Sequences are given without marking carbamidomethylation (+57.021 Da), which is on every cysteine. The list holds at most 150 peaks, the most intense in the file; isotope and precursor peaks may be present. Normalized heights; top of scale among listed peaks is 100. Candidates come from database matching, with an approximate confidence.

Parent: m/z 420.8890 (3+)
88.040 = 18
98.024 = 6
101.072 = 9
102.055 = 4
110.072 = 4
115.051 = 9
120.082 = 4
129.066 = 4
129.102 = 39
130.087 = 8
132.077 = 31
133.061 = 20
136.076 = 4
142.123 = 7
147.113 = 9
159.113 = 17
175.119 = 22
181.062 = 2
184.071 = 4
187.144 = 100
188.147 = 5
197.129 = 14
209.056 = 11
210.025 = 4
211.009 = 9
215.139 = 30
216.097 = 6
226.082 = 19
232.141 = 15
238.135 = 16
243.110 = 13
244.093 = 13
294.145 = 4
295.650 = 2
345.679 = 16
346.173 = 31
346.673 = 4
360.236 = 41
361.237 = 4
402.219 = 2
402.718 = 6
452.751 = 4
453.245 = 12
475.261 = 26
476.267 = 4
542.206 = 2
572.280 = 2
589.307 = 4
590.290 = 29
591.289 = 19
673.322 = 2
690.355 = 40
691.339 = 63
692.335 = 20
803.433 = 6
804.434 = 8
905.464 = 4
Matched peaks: 175.119 (y1), 232.141 (y2), 360.236 (y3), 475.261 (y4), 238.135 (y4^2+), 590.290 (y5), 295.650 (y5^2+), 691.339 (y6), 346.173 (y6^2+), 804.434 (y7), 402.718 (y7^2+), 905.464 (y8), 453.245 (y8^2+), 243.110 (b2), 572.280 (y5-H2O), 673.322 (y6-H2O), 226.082 (b2-NH3), 187.144 (internal IT-CO), 197.129 (internal IT-H2O), 215.139 (internal IT), 88.040 (immonium D), 101.072 (immonium Q), 188.147 (internal IT-CO M+1), 346.673 (y6^2+ M+1), 361.237 (y3 M+1), 476.267 (y4 M+1), 591.289 (y5 M+1)
Match: NQITITN[Deamidated]DKGR (confidence 98%)
PTMs: deamidation on N7 | Molecular formula: C51H89N17O20 | Monoisotopic mass: 1259.6470 Da | Precursor error: -1.4 ppm | Bonds covered: 9 of 10 | Neutral mass: 1259.645 Da

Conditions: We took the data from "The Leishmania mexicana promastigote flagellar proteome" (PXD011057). Derived from Leishmania mexicana MHOM/GT/2001/U1103. Recorded for this sample: run type: fraction series; time: promastigote stage; material: deflagellated cell bodies; extract: detergent-soluble (1% octylglucoside supernatant); fraction: gel slice 3. Enzymatic digestion was performed using trypsin. The spectra were recorded on Q Exactive.